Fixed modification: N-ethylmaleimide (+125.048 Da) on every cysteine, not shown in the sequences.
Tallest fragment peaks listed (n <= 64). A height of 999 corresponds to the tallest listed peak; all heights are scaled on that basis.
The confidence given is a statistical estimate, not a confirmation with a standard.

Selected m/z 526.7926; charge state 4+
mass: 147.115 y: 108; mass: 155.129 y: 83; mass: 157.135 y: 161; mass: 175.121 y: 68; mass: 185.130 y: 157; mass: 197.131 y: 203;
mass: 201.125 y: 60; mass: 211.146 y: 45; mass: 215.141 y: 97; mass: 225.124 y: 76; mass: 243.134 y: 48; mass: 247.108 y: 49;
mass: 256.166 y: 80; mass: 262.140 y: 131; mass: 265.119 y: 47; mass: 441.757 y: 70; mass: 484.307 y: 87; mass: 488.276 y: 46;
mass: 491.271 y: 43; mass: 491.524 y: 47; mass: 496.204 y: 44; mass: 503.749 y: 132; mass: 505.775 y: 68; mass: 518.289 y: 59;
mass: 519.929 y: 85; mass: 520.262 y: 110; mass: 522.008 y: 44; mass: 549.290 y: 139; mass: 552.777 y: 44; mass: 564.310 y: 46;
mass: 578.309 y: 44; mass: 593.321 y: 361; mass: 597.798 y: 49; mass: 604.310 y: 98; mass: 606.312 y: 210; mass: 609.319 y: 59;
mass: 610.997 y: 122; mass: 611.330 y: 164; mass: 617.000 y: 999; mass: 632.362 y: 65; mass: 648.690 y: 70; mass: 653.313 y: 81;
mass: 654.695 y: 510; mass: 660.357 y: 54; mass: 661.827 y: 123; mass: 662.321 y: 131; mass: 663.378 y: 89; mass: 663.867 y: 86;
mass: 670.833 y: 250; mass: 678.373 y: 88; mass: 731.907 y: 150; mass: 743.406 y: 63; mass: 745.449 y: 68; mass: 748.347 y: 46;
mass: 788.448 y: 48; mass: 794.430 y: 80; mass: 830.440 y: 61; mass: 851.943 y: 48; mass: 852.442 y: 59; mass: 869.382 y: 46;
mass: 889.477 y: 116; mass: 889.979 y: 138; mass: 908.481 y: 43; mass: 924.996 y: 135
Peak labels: y(1) (147.115), y(2) (262.140), y(5) (632.362), y(6) (745.449), y(7)^2 (441.757), y(11)^2 (663.378), y(12)^2 (731.907), y(12)^3 (488.276), y(13)^2 (788.448), y(14)^3 (564.310), y(15)^2 (889.477), y(15)^3 (593.321), y(16)^2 (924.996), y(16)^3 (617.000), y(17)^3 (654.695), y(17)^4 (491.271), y(18)^3 (678.373), b(3) (256.166), int(AI-CO) (157.135), int(AI) (185.130), int(IE-CO) (215.141), int(IE-H2O) (225.124), int(IE) (243.134), y(17)^4+i (491.524), y(15)^2+i (889.979)
Interpretation: AAIASDIHKESVHLKIEDK
Est. probability: 99%
Next best: n/a
PTMs: none | Monoisotopic mass: 2103.1324 Da | Matched intensity: 54% | Bond coverage: 13 of 18 | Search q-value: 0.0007 | Measured neutral mass: 2103.141 Da | Order taken from the database: K9-V12, K15-E17

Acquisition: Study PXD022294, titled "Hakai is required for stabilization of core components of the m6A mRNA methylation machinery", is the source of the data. Origin (species): Drosophila melanogaster. Sample conditions: strain: S2R+; material: cells; silac mix: Hakai knockdown (heavy) vs lacZ control knockdown (light), forward. The peptides come from proteins digested with trypsin. Fragmentation: HCD; instrument: Q Exactive Plus.